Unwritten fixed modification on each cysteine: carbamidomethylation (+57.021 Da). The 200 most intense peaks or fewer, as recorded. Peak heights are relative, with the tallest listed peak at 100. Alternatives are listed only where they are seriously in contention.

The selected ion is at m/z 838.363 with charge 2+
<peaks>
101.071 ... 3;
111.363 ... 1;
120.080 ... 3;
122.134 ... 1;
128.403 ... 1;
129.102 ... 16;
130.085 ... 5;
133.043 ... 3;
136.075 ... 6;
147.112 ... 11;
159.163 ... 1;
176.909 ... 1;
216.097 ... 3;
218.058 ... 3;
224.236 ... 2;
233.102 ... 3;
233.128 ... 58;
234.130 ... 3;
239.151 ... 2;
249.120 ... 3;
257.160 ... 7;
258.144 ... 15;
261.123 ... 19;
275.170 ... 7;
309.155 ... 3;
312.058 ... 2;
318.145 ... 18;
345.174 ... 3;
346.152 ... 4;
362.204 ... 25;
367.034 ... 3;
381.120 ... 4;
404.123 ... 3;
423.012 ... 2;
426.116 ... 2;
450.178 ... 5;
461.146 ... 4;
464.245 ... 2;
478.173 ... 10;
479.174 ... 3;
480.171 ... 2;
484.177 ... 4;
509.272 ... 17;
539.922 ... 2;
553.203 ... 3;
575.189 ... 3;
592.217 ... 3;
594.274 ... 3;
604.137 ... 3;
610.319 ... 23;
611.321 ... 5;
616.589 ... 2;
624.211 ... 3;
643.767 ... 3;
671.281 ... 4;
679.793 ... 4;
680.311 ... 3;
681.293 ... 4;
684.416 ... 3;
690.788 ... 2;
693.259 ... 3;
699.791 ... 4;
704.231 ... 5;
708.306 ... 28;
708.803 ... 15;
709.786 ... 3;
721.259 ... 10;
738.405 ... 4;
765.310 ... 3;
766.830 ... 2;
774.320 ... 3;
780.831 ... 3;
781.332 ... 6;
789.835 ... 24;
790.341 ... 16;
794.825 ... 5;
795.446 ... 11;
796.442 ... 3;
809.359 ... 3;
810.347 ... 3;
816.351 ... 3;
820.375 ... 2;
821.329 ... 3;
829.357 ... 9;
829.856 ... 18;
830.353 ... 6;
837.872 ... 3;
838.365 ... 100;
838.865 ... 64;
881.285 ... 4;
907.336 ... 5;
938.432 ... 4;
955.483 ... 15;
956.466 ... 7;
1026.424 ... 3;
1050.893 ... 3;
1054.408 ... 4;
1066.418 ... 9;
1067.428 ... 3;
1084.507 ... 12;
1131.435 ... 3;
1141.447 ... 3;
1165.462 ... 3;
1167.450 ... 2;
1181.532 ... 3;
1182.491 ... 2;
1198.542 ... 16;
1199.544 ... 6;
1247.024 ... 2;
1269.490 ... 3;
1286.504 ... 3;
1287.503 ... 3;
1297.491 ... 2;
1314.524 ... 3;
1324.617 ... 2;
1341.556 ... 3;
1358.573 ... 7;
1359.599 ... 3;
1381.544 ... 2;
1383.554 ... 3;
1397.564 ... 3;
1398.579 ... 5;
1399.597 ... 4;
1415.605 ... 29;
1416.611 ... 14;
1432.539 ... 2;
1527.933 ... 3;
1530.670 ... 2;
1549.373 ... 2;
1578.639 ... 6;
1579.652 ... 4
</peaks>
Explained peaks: y1 (147.112), y2 (275.170), y3 (362.204), y4 (509.272), y5 (610.319), y6 (738.405), y7 (795.446), y9 (1084.507), y10 (1198.542), y11 (1358.573), y11^2+ (679.793), y12 (1415.605), y12^2+ (708.306), y13^2+ (789.835), b2 (261.123), b3 (318.145), b4 (478.173), b5 (592.217), b6 (721.259), b7 (881.285), b9 (1066.418), b10 (1167.450), b11 (1314.524), b13^2+ (765.310), y1-H2O (129.102), y1-NH3 (130.085), y2-H2O (257.160), y2-NH3 (258.144), y3-NH3 (345.174), y8-NH3 (938.432), y10-NH3 (1181.532), y11-NH3 (1341.556), y11-NH3^2+ (671.281), y12-NH3 (1398.579), y12-NH3^2+ (699.791), y13-H2O^2+ (780.831), y13-NH3^2+ (781.332), b5-NH3 (575.189), b6-NH3 (704.231), b11-NH3 (1297.491), b12-H2O (1383.554), a2 (233.128), a4 (450.178), precursor-H2O^2+ (829.357), precursor-NH3^2+ (829.856), precursor^2+ (838.365), SQ internal (216.097), GC internal (218.058), CGK internal (346.152), YGC internal (381.120), CNE internal (404.123), GCNE internal (461.146), Q immonium (101.071), F immonium (120.080), C(cam) immonium (133.043), Y immonium (136.075), a2 isotope (234.130), b4 isotope (479.174), y5 isotope (611.321), y12^2+ isotope (708.803), y13^2+ isotope (790.341), y7 isotope (796.442), precursor-NH3^2+ isotope (830.353), precursor^2+ isotope (838.865), b9 isotope (1067.428), y10 isotope (1199.544), y12 isotope (1416.611)
First choice: PYGCNECGKTFSQK - 99%
Modifications: only the fixed ones
Theoretical neutral mass: 1674.7130 Da
Share of listed intensity explained: 79%
Bond coverage: 13 of 13
Precursor neutral mass: 1674.711 Da
Residues the ladder does not order: none

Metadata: The sample: run type: standard. The fragments were produced by HCD. Origin: chemical peptide synthesis.